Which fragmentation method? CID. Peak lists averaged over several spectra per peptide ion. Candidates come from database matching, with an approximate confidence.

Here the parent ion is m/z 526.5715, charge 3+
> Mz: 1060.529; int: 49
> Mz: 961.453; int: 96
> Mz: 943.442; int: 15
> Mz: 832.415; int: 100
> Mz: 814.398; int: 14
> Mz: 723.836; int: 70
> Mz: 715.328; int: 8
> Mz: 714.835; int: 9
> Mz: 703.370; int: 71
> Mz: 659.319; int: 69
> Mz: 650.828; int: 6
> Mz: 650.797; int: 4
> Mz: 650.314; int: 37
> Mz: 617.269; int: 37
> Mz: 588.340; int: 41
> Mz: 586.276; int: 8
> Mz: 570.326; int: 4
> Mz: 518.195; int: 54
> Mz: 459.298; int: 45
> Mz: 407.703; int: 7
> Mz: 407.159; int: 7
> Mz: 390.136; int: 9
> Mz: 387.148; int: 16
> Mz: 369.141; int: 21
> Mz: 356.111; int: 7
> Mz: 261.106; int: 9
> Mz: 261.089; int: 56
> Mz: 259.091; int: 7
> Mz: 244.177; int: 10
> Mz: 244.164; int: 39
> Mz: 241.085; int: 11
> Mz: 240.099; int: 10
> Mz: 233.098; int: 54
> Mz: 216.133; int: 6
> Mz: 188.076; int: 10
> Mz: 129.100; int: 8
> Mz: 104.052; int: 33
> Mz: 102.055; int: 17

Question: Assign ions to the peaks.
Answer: {"244.16": "y2", "459.30": "y4", "588.34": "y5", "703.37": "y6", "832.42": "y7", "961.45": "y8", "1060.53": "y9", "659.32": "y11 2+", "723.84": "y12 2+", "261.09": "b2", "390.14": "b3", "518.20": "b4", "617.27": "b5", "129.10": "y1-H2O", "570.33": "y5-H2O", "814.40": "y7-H2O", "407.70": "y7-H2O 2+", "943.44": "y8-H2O", "586.28": "y10-NH3 2+", "650.31": "y11-H2O 2+", "650.80": "y11-NH3 2+", "714.84": "y12-H2O 2+", "715.33": "y12-NH3 2+", "233.10": "a2", "216.13": "internal SK", "241.09": "internal EE-H2O", "259.09": "internal EE", "369.14": "internal EEQ-H2O", "387.15": "internal EEQ", "102.06": "E immonium", "104.05": "M immonium"}

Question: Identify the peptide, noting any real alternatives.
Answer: MEEQVEEDESKPK (near certain)